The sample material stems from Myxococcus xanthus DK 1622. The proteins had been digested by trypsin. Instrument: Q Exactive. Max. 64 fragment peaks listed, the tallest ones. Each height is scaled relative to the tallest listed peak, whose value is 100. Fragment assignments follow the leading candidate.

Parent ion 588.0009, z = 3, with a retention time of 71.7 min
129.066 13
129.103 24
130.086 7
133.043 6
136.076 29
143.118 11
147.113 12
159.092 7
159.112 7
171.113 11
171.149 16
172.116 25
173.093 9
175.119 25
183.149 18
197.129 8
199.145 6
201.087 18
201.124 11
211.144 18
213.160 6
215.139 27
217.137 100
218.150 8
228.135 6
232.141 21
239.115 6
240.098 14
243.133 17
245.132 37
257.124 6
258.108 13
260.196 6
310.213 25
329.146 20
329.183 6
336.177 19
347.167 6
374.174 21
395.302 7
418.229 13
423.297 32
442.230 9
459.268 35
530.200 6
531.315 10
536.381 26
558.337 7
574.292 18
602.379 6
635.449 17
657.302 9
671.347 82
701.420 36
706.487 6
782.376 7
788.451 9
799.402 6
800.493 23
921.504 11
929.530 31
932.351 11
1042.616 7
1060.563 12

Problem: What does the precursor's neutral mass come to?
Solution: First m/z − 1.00728, then × 3: 1760.981 Da.

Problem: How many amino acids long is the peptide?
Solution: A total of 16 residues.

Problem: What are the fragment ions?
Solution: y(1) (175.119), y(4) (459.268), y(5) (574.292), y(6) (671.347), y(6)++ (336.177), y(7) (799.402), b(2) (211.144), b(3) (310.213), b(4) (423.297), b(5) (536.381), b(6) (635.449), b(7) (706.487), y(7)-NH3 (782.376), a(2) (183.149), a(4) (395.302), internal-AEQ (329.146)

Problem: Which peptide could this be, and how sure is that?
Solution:
- PIVLIVAEQQPDGNLR 99%

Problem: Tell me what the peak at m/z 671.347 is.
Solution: The annotation at m/z 671.347 is y(6), which stands for the last 6 residues (PDGNLR), charge 1+.